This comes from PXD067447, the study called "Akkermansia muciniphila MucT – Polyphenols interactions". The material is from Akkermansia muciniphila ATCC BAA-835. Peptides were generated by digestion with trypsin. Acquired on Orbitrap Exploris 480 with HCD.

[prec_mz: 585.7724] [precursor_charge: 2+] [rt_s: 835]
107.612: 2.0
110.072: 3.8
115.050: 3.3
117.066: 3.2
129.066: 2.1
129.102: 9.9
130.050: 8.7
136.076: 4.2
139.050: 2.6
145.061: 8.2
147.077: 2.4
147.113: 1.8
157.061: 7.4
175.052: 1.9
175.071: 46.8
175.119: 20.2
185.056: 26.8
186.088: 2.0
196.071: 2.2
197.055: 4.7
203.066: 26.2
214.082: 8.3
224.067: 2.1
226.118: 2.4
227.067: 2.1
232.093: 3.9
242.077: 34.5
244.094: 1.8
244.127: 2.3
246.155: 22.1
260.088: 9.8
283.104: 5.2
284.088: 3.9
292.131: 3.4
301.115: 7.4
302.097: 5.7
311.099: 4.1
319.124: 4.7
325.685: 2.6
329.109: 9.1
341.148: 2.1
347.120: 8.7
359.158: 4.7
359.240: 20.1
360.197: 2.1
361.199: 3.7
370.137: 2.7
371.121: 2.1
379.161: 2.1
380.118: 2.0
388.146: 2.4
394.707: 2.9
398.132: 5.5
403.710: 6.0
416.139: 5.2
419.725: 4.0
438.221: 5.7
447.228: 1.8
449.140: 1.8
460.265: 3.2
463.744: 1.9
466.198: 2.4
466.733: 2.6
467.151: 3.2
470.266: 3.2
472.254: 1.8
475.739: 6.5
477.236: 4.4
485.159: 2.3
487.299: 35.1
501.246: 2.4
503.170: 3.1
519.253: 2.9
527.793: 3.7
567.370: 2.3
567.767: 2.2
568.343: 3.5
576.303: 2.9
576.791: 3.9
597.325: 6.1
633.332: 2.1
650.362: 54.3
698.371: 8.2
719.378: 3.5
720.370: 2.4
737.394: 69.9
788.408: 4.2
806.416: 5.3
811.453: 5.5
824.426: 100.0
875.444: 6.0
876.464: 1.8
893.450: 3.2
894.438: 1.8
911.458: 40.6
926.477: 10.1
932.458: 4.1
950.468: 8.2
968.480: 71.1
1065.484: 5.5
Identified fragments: 175.119 y(1) +R, 246.155 y(2) +A, 359.240 y(3) +I, 487.299 y(4) +Q, 650.362 y(5) +Y, 325.685 y(5)++, 737.394 y(6) +S, 824.426 y(7) +S, 911.458 y(8) +S, 968.480 y(9) +G, 203.066 b(2) +DS, 260.088 b(3) +G, 347.120 b(4) +S, 633.332 y(5)-NH3, 719.378 y(6)-H2O, 720.370 y(6)-NH3, 360.197 y(6)-H2O++, 806.416 y(7)-H2O, 403.710 y(7)-H2O++, 893.450 y(8)-H2O, 894.438 y(8)-NH3, 447.228 y(8)-H2O++, 950.468 y(9)-H2O, 475.739 y(9)-H2O++, 519.253 y(10)-H2O++, 185.056 b(2)-H2O, 242.077 b(3)-H2O, 329.109 b(4)-H2O, 416.139 b(5)-H2O, 503.170 b(6)-H2O, 175.071 a(2), 232.093 a(3), 319.124 a(4), 117.066 internal SG-CO, 145.061 internal SG, 292.131 internal YQ, 379.161 internal SYQ, 136.076 immonium Y
Possible identities:
1. DSGSSSYQIAR 0.99
PTMs: none
Formula: C47H75N15O20
Theoretical neutral mass: 1169.5313 Da
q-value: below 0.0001
Taxon: Akkermansia muciniphila
Observed mass: 1169.530 Da